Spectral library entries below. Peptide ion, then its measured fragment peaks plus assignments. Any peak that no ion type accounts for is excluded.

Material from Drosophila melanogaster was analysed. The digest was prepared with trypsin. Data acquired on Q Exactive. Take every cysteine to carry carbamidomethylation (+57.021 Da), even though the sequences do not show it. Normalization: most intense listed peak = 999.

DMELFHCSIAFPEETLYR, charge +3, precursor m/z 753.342
{102.055, 11} [E immonium]
{104.053, 10} [M immonium]
{110.072, 55} [H immonium]
{120.081, 389} [F immonium]
{136.076, 84} [Y immonium]
{175.119, 62} [y1]
{187.146, 12} [int TL-CO]
{197.128, 19} [int TL-H2O]
{199.109, 53} [int PE-CO]
{215.138, 10} [int TL]
{219.080, 53} [a2]
{227.103, 55} [int PE]
{243.134, 14} [int EL]
{247.075, 26} [b2]
{249.160, 22} [int LY-CO]
{277.156, 13} [int LY]
{356.145, 14} [int PEE]
{445.221, 18} [y7-H2O(2+)]
{527.761, 20} [y8(2+)]
{552.314, 59} [y4]
{681.357, 132} [y5]
{773.321, 23} [b6]
{810.401, 149} [y6]
{907.453, 999} [y7]
{1002.379, 20} [b8-H2O]
{1020.385, 44} [b8]
{1054.518, 69} [y8]
{1115.450, 33} [b9-H2O]
{1125.557, 60} [y9]
{1204.519, 135} [b10]
Estimated confidence: good

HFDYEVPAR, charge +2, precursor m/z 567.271
{102.056, 27} [E immonium]
{110.071, 999} [H immonium]
{120.081, 276} [F immonium]
{136.076, 243} [Y immonium]
{158.094, 16} [y1-NH3]
{169.097, 11} [int PA]
{175.119, 223} [y1]
{197.130, 14} [int VP]
{257.139, 421} [a2]
{285.134, 382} [b2]
{293.113, 13} [int YE]
{326.182, 146} [y3-NH3]
{343.209, 69} [y3]
{382.149, 108} [b3-H2O]
{400.161, 19} [b3]
{408.141, 17} [int DYE]
{442.276, 219} [y4]
{571.322, 34} [y5]
{734.382, 352} [y6]
{849.409, 553} [y7]
{996.479, 424} [y8]
Estimated confidence: firm